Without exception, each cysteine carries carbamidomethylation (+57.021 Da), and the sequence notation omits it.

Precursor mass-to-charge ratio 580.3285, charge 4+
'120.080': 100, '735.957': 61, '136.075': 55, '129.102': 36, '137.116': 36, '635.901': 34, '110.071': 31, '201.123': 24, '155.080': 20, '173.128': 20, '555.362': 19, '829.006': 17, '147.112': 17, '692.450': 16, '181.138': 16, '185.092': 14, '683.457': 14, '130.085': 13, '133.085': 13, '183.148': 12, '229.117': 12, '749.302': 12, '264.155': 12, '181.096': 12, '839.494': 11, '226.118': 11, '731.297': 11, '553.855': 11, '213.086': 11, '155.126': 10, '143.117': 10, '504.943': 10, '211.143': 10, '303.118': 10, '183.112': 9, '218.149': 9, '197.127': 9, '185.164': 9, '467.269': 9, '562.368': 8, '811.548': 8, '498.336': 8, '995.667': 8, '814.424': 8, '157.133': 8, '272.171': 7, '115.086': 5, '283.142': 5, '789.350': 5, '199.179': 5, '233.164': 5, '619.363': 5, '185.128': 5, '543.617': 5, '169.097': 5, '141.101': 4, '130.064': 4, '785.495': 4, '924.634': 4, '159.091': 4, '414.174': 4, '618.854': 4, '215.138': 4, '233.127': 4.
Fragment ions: 120.080 = immonium F, 136.075 = immonium Y, 157.133 = internal AL-CO, 173.128 = internal SL-CO, 183.112 = internal SL-H2O, 183.148 = internal IP-CO, 185.092 = a_2, 185.128 = internal AL, 201.123 = internal SL, 211.143 = internal IP, 213.086 = b_2, 272.171 = y_2, 498.336 = y_4, 553.855 = y_10-NH3^2, 555.362 = y_5, 562.368 = y_10^2, 635.901 = y_11^2, 683.457 = y_6, 692.450 = y_12^2, 731.297 = b_7-H2O, 735.957 = y_13^2, 749.302 = b_7, 785.495 = y_14^2, 811.548 = y_7, 829.006 = y_15^2, 924.634 = y_8, 995.667 = y_9
Shortlist:
* DPYTGQSVSLFQALKKGLIPR 99%
Elemental formula: C106H172N28O30 | Calculated monoisotopic mass: 2317.2794 Da | Intensity explained: 57% | Bond coverage: 14 of 20 | Source protein: Plectin (PLEC, Q15149)

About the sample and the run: Sampled organism(s): Homo sapiens. Experimental condition: material: primary proximal tubular epithelial cells; method: SILAC spike-in (heavy reference), Q Exactive. Which fragmentation method? HCD.